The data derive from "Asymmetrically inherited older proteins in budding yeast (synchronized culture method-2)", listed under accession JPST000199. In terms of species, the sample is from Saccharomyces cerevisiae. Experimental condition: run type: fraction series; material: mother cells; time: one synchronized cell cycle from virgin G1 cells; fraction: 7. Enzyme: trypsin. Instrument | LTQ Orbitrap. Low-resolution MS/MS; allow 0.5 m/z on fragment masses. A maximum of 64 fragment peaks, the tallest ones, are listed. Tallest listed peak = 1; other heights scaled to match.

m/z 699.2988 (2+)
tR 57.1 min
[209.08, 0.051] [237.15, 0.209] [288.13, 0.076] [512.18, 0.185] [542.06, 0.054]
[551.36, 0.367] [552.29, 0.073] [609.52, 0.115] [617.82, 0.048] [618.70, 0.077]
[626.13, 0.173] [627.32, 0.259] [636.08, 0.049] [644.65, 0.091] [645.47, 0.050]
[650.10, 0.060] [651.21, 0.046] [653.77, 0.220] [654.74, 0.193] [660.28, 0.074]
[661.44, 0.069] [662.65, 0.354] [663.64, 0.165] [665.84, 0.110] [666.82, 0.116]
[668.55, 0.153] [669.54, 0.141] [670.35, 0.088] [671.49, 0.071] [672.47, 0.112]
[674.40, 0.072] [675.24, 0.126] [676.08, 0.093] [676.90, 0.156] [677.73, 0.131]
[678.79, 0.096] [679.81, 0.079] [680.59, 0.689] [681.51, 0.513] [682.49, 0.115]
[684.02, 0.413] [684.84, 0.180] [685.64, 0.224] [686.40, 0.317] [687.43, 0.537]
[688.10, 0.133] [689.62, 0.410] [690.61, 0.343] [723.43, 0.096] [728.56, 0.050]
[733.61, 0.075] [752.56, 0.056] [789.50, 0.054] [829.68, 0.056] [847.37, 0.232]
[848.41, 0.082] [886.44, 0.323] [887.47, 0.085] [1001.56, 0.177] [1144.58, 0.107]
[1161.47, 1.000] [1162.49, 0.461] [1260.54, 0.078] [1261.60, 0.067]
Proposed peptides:
  HVC(cam)DYGDYVNR (very strong, 99%)
Modified residues: carbamidomethylation on C3 | Monoisotopic mass: 1396.5830 Da | Mass error: +0.0 ppm | Matched intensity: 31% | Backbone bonds with an ion: 6 of 10 | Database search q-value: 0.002 | Taxon: Saccharomyces cerevisiae | Precursor neutral mass: 1396.583 Da | Order not fixed by the main ion series: G6-D7, Y8-R11
Peak annotations:
[209.08, 0.051][a2] [237.15, 0.209][b2] [288.13, 0.076][?] [512.18, 0.185][b4] [542.06, 0.054][?]
[551.36, 0.367][y4] [552.29, 0.073][y4 isotope] [609.52, 0.115][?] [617.82, 0.048][?] [618.70, 0.077][?]
[626.13, 0.173][?] [627.32, 0.259][?] [636.08, 0.049][?] [644.65, 0.091][?] [645.47, 0.050][?]
[650.10, 0.060][?] [651.21, 0.046][?] [653.77, 0.220][?] [654.74, 0.193][?] [660.28, 0.074][?]
[661.44, 0.069][?] [662.65, 0.354][?] [663.64, 0.165][?] [665.84, 0.110][?] [666.82, 0.116][?]
[668.55, 0.153][?] [669.54, 0.141][?] [670.35, 0.088][?] [671.49, 0.071][?] [672.47, 0.112][?]
[674.40, 0.072][?] [675.24, 0.126][b5] [676.08, 0.093][?] [676.90, 0.156][?] [677.73, 0.131][?]
[678.79, 0.096][?] [679.81, 0.079][?] [680.59, 0.689][?] [681.51, 0.513][?] [682.49, 0.115][?]
[684.02, 0.413][?] [684.84, 0.180][?] [685.64, 0.224][?] [686.40, 0.317][?] [687.43, 0.537][?]
[688.10, 0.133][?] [689.62, 0.410][?] [690.61, 0.343][?] [723.43, 0.096][y6] [728.56, 0.050][?]
[733.61, 0.075][?] [752.56, 0.056][?] [789.50, 0.054][?] [829.68, 0.056][?] [847.37, 0.232][b7]
[848.41, 0.082][b7 isotope] [886.44, 0.323][y7] [887.47, 0.085][y7 isotope] [1001.56, 0.177][y8] [1144.58, 0.107][?]
[1161.47, 1.000][y9] [1162.49, 0.461][y9 isotope] [1260.54, 0.078][y10] [1261.60, 0.067][y10 isotope]